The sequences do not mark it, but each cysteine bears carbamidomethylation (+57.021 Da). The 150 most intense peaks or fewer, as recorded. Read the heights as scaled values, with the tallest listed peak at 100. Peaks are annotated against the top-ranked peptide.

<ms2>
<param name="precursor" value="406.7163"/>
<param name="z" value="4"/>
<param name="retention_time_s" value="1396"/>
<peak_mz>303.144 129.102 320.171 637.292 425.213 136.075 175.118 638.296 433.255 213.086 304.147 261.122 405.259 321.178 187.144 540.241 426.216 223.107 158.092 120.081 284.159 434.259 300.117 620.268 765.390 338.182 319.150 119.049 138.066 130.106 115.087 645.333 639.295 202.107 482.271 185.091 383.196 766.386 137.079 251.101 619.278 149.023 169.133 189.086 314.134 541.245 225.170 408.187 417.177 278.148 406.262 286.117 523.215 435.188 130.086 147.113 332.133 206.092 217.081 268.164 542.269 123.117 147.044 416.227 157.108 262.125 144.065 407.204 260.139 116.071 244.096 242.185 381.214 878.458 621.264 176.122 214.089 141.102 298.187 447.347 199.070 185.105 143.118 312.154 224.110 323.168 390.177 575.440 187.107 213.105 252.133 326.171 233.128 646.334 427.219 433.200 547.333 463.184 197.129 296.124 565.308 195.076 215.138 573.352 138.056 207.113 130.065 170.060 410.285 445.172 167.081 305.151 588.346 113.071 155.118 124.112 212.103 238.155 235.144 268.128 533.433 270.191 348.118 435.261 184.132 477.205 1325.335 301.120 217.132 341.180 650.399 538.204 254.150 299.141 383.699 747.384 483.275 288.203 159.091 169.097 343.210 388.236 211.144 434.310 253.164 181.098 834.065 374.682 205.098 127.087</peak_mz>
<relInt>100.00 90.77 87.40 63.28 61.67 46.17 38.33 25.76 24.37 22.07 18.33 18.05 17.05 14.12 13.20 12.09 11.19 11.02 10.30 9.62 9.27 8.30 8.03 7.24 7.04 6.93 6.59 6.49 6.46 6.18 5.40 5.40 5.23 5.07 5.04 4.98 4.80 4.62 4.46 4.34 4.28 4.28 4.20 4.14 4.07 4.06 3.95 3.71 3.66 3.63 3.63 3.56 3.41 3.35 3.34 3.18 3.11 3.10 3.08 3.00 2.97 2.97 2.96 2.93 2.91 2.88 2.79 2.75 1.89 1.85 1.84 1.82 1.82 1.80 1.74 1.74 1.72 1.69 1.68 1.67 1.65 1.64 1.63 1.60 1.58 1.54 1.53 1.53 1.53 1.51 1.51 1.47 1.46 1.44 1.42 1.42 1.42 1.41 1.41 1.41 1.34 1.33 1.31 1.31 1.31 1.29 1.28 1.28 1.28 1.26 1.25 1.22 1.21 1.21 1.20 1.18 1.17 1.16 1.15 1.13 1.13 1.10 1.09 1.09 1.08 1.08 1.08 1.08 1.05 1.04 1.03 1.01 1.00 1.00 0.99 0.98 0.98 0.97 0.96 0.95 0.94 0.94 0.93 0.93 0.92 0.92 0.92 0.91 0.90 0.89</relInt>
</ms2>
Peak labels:
m/z 175.118: y1 +R
m/z 338.182: y2 +Y
m/z 425.213: y3 +S
m/z 540.241: y4 +D
m/z 637.292: y5 +P
m/z 319.150: y5^2
m/z 765.390: y6 +K
m/z 383.196: y6^2
m/z 320.171: b2 +YR
m/z 433.255: b3 +L
m/z 217.132: b3^2
m/z 645.333: b5 +PN[Deamidated]
m/z 323.168: b5^2
m/z 157.108: y1-18
m/z 158.092: y1-17
m/z 407.204: y3-18
m/z 523.215: y4-17
m/z 619.278: y5-18
m/z 620.268: y5-17
m/z 374.682: y6-17^2
m/z 303.144: b2-17
m/z 416.227: b3-17
m/z 185.091: internal PN[Deamidated]-28
m/z 187.144: internal TL-28
m/z 189.086: internal N[Deamidated]T-28
m/z 197.129: internal TL-18
m/z 199.070: internal N[Deamidated]T-18
m/z 211.144: internal LP
m/z 213.086: internal PN[Deamidated]
m/z 215.138: internal TL
m/z 217.081: internal N[Deamidated]T
m/z 223.107: internal SY-28
m/z 242.185: internal LK
m/z 251.101: internal SY
m/z 270.191: internal RL
m/z 296.124: internal PN[Deamidated]T-18
m/z 300.117: internal PDS
m/z 314.134: internal PN[Deamidated]T
m/z 326.171: internal LPN[Deamidated]
m/z 341.180: internal KPD
m/z 427.219: internal LPN[Deamidated]T
m/z 463.184: internal PDSY
m/z 482.271: internal RLPN[Deamidated]
m/z 136.075: Y immonium
m/z 137.079: Y immonium M+1
m/z 176.122: y1 M+1
m/z 214.089: internal PN[Deamidated] M+1
m/z 224.110: internal SY-28 M+1
m/z 301.120: internal PDS M+1
m/z 304.147: b2-17 M+1
m/z 305.151: b2-17 M+2
m/z 383.699: y6^2 M+1
m/z 426.216: y3 M+1
m/z 434.259: b3 M+1
m/z 435.261: b3 M+2
m/z 483.275: internal RLPN[Deamidated] M+1
m/z 541.245: y4 M+1
m/z 638.296: y5 M+1
m/z 639.295: y5 M+2
m/z 646.334: b5 M+1
First choice: YRLPN[Deamidated]TLKPDSYR
Confidence: 0.99
Calculated monoisotopic mass: 1622.8417 Da
Precursor error: -3.4 ppm
Share of listed intensity explained: 67%
Taxon: Homo sapiens
Observed mass: 1622.836 Da
Order not fixed by the main ion series: Y1-R2, P4-N5, T6-L7

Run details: The sample material stems from Homo sapiens. Conditions of this sample: material: urinary exosomes. The peptides come from proteins digested with trypsin. Fragmentation | HCD.